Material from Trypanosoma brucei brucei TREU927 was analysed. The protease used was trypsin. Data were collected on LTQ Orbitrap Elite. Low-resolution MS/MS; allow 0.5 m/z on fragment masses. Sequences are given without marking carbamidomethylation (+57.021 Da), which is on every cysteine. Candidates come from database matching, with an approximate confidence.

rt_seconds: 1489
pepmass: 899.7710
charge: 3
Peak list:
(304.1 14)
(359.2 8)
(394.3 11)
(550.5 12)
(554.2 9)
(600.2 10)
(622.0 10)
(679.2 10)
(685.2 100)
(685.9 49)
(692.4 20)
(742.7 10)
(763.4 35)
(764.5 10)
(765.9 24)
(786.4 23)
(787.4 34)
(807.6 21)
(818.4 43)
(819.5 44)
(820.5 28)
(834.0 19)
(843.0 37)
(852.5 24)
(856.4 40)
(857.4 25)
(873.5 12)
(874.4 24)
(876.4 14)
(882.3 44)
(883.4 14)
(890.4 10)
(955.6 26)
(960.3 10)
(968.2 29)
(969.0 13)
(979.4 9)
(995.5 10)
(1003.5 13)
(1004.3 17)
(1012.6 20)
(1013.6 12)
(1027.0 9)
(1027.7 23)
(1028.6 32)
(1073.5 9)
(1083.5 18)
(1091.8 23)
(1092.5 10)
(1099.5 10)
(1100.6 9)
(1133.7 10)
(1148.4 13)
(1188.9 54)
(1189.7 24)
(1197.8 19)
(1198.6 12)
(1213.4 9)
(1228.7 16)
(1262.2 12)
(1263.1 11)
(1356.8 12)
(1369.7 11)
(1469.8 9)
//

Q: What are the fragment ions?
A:
304.1 y2 +ER
692.4 y5 +MKE
763.4 y6 +A
1028.6 y8 +HQ
1099.5 y9 +A
550.5 y9(2+)
1228.7 y10 +E
856.4 y14(2+)
1027.0 y17(2+) +GQR
685.2 y17(3+)
1091.8 y18(2+) +E
1148.4 y19(2+) +L
765.9 y19(3+)
876.4 y22(3+) +AME
1356.8 b12
1469.8 b13 +I
968.2 b17(2+)
1003.5 b18(2+) +A
1197.8 b21(2+) +MKE
1262.2 b22(2+) +E
873.5 y7-18
874.4 y7-17
1188.9 b21-18(2+)
679.2 b12(2+) or y17-18(3+)
764.5 y6+i
1100.6 y9+i

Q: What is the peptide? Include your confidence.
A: AAMELEGQREQLIEAHQAMKEER
Match confidence: 99%
Competing matches: none in contention

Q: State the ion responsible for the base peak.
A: The identity of the m/z 685.2 peak is y17(3+): the last 17 residues (GQREQLIEAHQAMKEER), charge 3+.